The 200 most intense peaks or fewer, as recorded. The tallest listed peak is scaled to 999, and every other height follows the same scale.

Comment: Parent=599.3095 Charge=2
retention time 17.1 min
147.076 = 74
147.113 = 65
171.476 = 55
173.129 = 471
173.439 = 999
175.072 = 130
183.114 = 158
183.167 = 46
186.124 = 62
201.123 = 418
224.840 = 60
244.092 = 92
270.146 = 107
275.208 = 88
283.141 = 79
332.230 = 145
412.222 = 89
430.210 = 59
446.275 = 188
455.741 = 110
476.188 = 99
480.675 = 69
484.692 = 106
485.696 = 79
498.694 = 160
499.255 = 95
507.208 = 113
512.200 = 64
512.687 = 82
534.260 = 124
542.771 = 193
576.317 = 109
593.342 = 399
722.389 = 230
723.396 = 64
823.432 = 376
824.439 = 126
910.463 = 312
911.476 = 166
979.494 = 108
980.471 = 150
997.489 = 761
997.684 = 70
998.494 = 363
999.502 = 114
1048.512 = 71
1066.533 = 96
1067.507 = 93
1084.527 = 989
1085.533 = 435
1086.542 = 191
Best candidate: ISSSTEFNGKK - confident
Precursor error: +0.6 ppm | Cleavages seen: 10 of 10 | Protein match: Flagellin (fliC, Q18CX7) | Protein positions: 124-134 | Taxon: Clostridioides difficile | Residues the ladder does not order: none
Assigned peaks: 147.08 internal SS-CO, 147.11 y1, 173.13 a2, 175.07 internal SS, 183.11 b2-H2O, 186.12 internal GK, 201.12 b2, 270.15 b3-H2O, 275.21 y2, 332.23 y3, 412.22 y7++, 446.28 y4, 455.74 y8++, 499.26 y9++, 534.26 y10-NH3++, 542.77 y10++, 576.32 y5-NH3, 593.34 y5, 722.39 y6, 723.40 y6 isotope, 823.43 y7, 824.44 y7 isotope, 910.46 y8, 979.49 y9-H2O, 980.47 y9-NH3, 997.49 y9, 998.49 y9 isotope, 999.50 y9 2nd isotope, 1066.53 y10-H2O, 1067.51 y10-NH3, 1084.53 y10, 1085.53 y10 isotope, 1086.54 y10 2nd isotope

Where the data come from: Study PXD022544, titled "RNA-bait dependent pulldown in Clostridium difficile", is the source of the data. Species sampled: Clostridioides difficile 630. Sample details: strain: 630; material: cell lysate; extract: RNA-bait pull-down eluate (streptavidin beads). Enzyme used for proteolysis: trypsin. The instrument was Orbitrap Fusion, and the fragmentation method was HCD.